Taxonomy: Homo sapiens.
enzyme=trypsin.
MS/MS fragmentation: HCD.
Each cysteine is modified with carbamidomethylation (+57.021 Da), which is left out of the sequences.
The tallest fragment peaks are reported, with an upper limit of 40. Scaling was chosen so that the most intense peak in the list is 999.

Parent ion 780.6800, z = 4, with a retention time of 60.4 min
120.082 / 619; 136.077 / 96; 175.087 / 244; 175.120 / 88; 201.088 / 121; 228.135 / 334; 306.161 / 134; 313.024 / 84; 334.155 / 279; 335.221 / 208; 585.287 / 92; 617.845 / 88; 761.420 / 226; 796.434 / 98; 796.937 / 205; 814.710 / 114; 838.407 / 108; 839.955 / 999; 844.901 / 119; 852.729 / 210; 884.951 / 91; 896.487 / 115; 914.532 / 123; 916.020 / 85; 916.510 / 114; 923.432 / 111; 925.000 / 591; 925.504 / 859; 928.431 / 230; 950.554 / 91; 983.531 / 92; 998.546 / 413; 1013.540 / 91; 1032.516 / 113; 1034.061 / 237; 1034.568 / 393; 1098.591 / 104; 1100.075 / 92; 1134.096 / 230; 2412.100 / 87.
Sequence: [Acetyl]-QKVQLTIAEAFGISASSLHLTKPTFFSR - 90%
Elemental formula: C143H227N37O41
Calculated monoisotopic mass: 3118.6815 Da
Precursor mass error: +3.0 ppm
Species: Homo sapiens
Order not shown by the fragments: Q1-I7, A15-L20, T21-S27
Assigned peaks: imm. F = 120.082 | y1 = 175.120 | internal AE = 201.088 | internal VQ = 228.135 | y14++ = 796.434 | y15++ = 839.955 | y16++ = 896.487 | y17++ = 925.000 | y17++ isotope = 925.504 | y8 = 983.531 | y18++ = 998.546 | y19++ = 1034.061 | y19++ isotope = 1034.568 | y20++ = 1098.591 | y21++ = 1134.096